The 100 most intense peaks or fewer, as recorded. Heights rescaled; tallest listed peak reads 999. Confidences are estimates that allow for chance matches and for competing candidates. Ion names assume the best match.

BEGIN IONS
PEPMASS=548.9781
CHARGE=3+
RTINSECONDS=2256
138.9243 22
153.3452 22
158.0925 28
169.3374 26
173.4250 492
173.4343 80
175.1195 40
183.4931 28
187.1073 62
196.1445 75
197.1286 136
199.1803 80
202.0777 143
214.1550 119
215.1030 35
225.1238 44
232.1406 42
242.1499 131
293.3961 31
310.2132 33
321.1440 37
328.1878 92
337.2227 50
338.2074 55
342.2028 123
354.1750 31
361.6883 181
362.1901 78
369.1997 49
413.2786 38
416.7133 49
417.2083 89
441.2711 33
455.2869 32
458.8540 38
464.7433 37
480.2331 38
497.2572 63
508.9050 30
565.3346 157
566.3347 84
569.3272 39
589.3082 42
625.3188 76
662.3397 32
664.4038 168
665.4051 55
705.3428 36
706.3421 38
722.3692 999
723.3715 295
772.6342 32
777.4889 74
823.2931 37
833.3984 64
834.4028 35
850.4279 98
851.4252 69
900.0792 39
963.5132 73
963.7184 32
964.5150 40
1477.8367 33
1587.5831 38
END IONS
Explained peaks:
  175.1195 y1
  232.1406 y2
  369.1997 y3
  497.2572 y4
  625.3188 y5
  722.3692 y6
  361.6883 y6++
  850.4279 y7
  963.5132 y8
  589.3082 y10++
  242.1499 b2
  158.0925 y1-NH3
  480.2331 y4-NH3
  705.3428 y6-NH3
  833.3984 y7-NH3
  417.2083 y7-NH3++
  225.1238 b2-NH3
  337.2227 b3-H2O
  338.2074 b3-NH3
  565.3346 b5-H2O
  664.4038 b6-H2O
  777.4889 b7-H2O
  214.1550 a2
  187.1073 internal DV-CO
  215.1030 internal DV
  328.1878 internal LDV
  342.2028 internal LLD
  354.1750 internal QPQ
  441.2711 internal LLDV
  455.2869 internal LLLD
  362.1901 y6++ 13C
  566.3347 b5-H2O 13C
  665.4051 b6-H2O 13C
  723.3715 y6 13C
  834.4028 y7-NH3 13C
  851.4252 y7 13C
  964.5150 y8 13C
Ranking:
1) QLLLDVLQPQQHGR [0.99]
Formula: C72H121N23O21
Intensity explained: 69%
Cleavages seen: 10 of 13
Neutral mass: 1643.912 Da
Stretches of unproven order: Q1-L2, D5-V6

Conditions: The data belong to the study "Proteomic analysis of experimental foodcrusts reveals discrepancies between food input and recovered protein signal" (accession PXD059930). The enzyme used for digestion was trypsin. Instrument: Orbitrap Fusion; fragmentation: HCD.